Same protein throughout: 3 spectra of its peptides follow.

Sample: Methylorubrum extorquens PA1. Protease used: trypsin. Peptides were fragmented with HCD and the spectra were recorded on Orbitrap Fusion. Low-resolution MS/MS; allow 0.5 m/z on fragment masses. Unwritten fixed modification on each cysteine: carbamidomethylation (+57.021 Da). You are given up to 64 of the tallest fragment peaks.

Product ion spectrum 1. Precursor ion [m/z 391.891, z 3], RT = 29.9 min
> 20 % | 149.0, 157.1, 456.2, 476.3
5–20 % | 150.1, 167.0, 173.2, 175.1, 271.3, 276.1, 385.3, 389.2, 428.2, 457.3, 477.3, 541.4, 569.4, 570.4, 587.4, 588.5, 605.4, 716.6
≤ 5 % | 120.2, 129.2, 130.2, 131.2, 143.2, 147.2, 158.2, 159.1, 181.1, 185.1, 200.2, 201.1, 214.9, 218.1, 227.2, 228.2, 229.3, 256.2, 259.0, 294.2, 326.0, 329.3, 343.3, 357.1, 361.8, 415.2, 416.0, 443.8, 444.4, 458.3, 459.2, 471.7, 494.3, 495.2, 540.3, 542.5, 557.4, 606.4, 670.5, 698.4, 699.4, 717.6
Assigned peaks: 175.1 -> y1 +R, 276.1 -> y2 +T, 389.2 -> y3 +L, 476.3 -> y4 +S, 605.4 -> y5 +E, 256.2 -> b2 +VR, 385.3 -> b3 +E, 456.2 -> b4 +A, 569.4 -> b5 +L, 698.4 -> b6 +E, 157.1 -> y1-H2O, 428.2 -> a4, 457.3 -> b4 M+1, 477.3 -> y4 M+1, 570.4 -> b5 M+1, 606.4 -> y5 M+1, 699.4 -> b6 M+1
Peptide candidates: {"VREALESLTR": "almost certain, 99%"}

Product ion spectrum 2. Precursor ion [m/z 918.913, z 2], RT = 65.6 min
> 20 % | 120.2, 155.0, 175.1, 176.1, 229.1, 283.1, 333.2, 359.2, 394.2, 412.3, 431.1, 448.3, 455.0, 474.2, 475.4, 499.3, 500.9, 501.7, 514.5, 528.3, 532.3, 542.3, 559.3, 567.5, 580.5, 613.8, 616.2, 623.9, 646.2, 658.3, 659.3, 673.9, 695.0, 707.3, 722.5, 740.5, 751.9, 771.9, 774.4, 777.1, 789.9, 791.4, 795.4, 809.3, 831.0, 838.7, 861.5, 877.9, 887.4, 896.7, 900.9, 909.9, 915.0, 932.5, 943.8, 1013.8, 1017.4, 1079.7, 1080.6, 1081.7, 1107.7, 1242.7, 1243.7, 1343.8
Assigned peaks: 659.3 -> y5, 774.4 -> y6 +D, 861.5 -> y7 +S, 932.5 -> y8 +A, 1079.7 -> y9 +F, 1242.7 -> y10 +Y, 1343.8 -> y11 +T, 528.3 -> y4-H2O, 887.4 -> b8-H2O, 175.1 -> y1 or a2, 909.9 -> p-H2O++, 120.2 -> immonium F, 1080.6 -> y9 M+1, 1243.7 -> y10 M+1
Peptide candidates: {"SDGSFTYFASDIAYHR": "almost certain, 99%"}

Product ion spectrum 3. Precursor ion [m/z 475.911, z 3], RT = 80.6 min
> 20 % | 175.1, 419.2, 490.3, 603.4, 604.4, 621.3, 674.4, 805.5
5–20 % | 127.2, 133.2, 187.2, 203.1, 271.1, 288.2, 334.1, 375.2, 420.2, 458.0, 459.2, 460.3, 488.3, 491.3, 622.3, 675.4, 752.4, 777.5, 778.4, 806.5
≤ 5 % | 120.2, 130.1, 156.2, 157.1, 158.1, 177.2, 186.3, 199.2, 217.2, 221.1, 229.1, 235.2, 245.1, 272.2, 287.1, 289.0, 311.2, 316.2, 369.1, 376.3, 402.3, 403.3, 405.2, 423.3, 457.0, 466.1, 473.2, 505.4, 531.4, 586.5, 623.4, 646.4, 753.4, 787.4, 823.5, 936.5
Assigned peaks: 175.1 -> y1 +R, 288.2 -> y2 +I, 419.2 -> y3 +M, 490.3 -> y4 +A, 621.3 -> y5 +M, 311.2 -> y5++, 752.4 -> y6 +M, 823.5 -> y7 +A, 375.2 -> b3 +RFA, 488.3 -> b4 +I, 603.4 -> b5 +D, 674.4 -> b6 +A, 805.5 -> b7 +M, 936.5 -> b8 +M, 157.1 -> y1-H2O, 271.1 -> y2-NH3, 402.3 -> y3-NH3, 473.2 -> y4-NH3, 787.4 -> b7-H2O, 777.5 -> a7, 120.2 -> immonium F, 376.3 -> b3 M+1, 420.2 -> y3 M+1, 491.3 -> y4 M+1, 604.4 -> b5 M+1, 622.3 -> y5 M+1, 675.4 -> b6 M+1, 753.4 -> y6 M+1, 806.5 -> b7 M+1
Peptide candidates: {"RFAIDAMMAMIR": "almost certain, 99%"}

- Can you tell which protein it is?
  Arginine--tRNA ligase (argS, A9W7L3).

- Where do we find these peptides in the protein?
  VREALESLTR (11-20), RFAIDAMMAMIR (234-245), SDGSFTYFASDIAYHR (325-340).

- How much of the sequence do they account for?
  38 of its 585 residues (6%).